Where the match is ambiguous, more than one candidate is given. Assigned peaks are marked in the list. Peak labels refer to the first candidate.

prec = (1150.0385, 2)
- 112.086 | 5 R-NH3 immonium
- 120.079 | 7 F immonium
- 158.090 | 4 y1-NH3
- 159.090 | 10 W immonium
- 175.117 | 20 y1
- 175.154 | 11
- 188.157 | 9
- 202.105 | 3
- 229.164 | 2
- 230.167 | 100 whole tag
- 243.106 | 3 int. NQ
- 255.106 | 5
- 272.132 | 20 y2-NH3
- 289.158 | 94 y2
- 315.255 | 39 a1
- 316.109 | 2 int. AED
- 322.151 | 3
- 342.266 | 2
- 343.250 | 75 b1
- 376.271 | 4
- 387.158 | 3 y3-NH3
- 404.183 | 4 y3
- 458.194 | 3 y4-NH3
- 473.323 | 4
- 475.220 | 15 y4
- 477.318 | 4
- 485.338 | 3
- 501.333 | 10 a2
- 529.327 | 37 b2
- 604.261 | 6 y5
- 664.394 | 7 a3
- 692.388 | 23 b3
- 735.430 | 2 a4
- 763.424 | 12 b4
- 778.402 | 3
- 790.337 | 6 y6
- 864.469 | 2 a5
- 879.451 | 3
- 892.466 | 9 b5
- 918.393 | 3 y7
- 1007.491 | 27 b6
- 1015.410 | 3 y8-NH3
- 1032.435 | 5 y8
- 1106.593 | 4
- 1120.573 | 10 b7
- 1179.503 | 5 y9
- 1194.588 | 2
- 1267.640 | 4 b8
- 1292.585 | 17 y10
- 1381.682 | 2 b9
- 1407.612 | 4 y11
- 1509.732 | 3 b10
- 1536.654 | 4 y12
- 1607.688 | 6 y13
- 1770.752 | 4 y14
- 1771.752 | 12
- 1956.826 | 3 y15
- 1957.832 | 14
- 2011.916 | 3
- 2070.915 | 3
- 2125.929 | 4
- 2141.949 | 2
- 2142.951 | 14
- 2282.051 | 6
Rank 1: [TMT6plex]-LWYAEDLFNQWEADNR
Reliability: fairly confident
Mods: a TMT 6/10/11-plex tag on the N-terminus; Calculated monoisotopic mass: 2298.0908 Da; Protein's organism: Nematostella vectensis; Order taken from the database: none

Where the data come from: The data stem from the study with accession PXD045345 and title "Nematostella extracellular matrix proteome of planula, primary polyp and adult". The biological source of the sample is Nematostella vectensis. Sample conditions: material: decellularized mesoglea (extracellular matrix). Cleaved with trypsin. Source instrument: Q Exactive.